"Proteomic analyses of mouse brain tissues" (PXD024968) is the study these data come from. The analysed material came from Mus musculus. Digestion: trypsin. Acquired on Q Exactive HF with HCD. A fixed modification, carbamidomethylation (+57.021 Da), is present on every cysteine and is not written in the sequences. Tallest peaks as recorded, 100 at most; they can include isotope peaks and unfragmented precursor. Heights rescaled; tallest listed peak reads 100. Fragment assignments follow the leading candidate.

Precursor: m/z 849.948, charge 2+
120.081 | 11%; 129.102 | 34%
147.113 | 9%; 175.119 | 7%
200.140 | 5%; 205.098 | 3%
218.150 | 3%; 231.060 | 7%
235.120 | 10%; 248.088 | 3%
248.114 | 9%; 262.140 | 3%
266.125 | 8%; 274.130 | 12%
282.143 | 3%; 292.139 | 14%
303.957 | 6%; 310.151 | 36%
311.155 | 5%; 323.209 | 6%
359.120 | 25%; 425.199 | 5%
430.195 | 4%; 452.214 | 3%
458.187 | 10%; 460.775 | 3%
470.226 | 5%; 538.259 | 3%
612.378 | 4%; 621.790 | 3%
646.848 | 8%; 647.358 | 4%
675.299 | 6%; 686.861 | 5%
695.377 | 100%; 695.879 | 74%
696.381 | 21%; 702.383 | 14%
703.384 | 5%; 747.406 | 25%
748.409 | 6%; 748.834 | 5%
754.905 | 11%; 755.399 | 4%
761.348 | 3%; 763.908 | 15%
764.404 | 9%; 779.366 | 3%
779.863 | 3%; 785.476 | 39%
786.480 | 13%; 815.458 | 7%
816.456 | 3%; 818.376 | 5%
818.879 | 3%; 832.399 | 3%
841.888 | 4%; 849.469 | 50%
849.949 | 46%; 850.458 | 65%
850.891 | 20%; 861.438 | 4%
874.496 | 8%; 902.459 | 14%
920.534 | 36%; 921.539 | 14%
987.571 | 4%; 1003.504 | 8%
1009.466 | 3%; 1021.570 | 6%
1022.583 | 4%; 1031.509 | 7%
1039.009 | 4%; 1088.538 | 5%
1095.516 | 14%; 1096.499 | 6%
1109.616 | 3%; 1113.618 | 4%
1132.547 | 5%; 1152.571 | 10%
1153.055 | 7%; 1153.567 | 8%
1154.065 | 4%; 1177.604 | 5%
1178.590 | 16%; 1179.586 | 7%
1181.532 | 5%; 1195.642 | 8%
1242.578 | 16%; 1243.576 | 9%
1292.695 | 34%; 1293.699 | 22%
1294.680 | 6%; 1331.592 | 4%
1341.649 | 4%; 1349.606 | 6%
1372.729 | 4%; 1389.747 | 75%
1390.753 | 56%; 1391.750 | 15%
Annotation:
y1 +R 175.119
y5 612.378
y8 +PPN 920.534
y8 2+ 460.775
y9 +T 1021.570
y11 +SS 1195.642
y12 +P 1292.695
y12 2+ 646.848
y13 +P 1389.747
y13 2+ 695.377
y14 2+ +H 763.908
b3 +ATH 310.151
b8 779.366
y13-NH3 1372.729
y13-NH3 2+ 686.861
y14-H2O 2+ 754.905
b3-H2O 292.139
b8-H2O 761.348
parent 2+ 849.949
internal-HP 235.120
internal-PPS 282.143
internal-PPSST 470.226
b3 13C 311.155
y13 2+ 13C 695.879
y13 2+ 13C2 696.381
y14 2+ 13C 764.404
parent 2+ 13C 850.458
y8 13C 921.539
y9 13C 1022.583
y12 13C 1293.699
y13 13C 1390.753
y13 13C2 1391.750
Best match: ATHPPSSTPPNPLLNR
Reliability: confident
Modified residues: none | Backbone bonds with an ion: 8 of 15 | Protein: Voltage-dependent L-type calcium channel subunit beta-1 (Cacnb1, Q8R3Z5) | Measured neutral mass: 1697.881 Da | Order taken from the database: A1-T2, P9-N11, P12-N15
Further peaks fit a co-eluting peptide: DDQVFSM[Oxidation]NPPKYDK (2+, m/z 850.38): y1 147.113, b2 231.060, y2 262.140, b3 359.120, y3 425.199, b4 458.187, y6 747.406, y9 1095.516, y10 1242.578, y11 1341.649